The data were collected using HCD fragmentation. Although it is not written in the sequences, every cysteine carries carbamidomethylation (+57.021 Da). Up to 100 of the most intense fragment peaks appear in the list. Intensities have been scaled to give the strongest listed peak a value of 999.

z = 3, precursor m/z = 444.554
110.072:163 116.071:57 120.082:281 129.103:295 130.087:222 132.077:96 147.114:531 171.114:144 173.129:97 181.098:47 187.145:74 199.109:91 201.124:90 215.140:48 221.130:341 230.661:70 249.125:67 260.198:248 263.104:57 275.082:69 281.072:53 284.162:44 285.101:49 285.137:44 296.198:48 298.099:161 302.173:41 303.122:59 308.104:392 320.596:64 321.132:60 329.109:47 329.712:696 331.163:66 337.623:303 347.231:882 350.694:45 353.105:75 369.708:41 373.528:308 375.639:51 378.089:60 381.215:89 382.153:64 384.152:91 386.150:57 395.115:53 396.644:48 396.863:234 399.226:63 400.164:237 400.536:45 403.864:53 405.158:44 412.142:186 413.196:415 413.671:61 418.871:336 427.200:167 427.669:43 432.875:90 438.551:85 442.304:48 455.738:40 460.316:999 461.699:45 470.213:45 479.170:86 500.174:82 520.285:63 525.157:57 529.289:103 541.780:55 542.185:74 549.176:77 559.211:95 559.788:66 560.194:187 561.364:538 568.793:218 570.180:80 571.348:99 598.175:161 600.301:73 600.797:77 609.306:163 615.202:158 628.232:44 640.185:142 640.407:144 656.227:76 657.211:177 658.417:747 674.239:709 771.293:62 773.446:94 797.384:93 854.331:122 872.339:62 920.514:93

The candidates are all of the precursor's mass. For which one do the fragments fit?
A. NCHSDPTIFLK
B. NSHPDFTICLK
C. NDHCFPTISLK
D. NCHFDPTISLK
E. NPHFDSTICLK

(D)
Ion matches (b and y): 7 for A, 3 for B, 14 for C, 20 for D and 3 for E.

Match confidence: 99%
Peak identities: y(1) = 147.114, y(2) = 260.198, y(3) = 347.231, y(4) = 460.316, y(4)²⁺ = 230.661, y(5) = 561.364, y(6) = 658.417, y(6)²⁺ = 329.712, y(7) = 773.446, y(8) = 920.514, y(9)²⁺ = 529.289, y(10)²⁺ = 609.306, b(2) = 275.082, b(3) = 412.142, b(4) = 559.211, b(5) = 674.239, b(5)²⁺ = 337.623, b(6) = 771.293, b(6)²⁺ = 386.150, b(7) = 872.339, y(1)-H2O = 129.103, y(1)-NH3 = 130.087, y(4)-H2O = 442.304, y(6)-H2O = 640.407, y(9)-H2O²⁺ = 520.285, y(10)-H2O²⁺ = 600.301, y(10)-NH3²⁺ = 600.797, b(3)-NH3 = 395.115, b(4)-NH3 = 542.185, b(5)-H2O = 656.227, b(5)-NH3 = 657.211, b(5)-NH3²⁺ = 329.109, b(7)-H2O = 854.331, b(7)-H2O²⁺ = 427.669, prec-H2O³⁺ = 438.551, internal PT-CO = 171.114, internal IS-CO = 173.129, internal PT-H2O = 181.098, internal TI-CO = 187.145, internal PT = 199.109, internal IS = 201.124, internal TI = 215.140, internal FD = 263.104, internal TIS-H2O = 284.162, internal HF = 285.137, internal CH = 298.099, internal TIS = 302.173, internal PTIS = 399.226, internal HFD = 400.164, internal CHFD = 560.194, Imm-H = 110.072, Imm-F = 120.082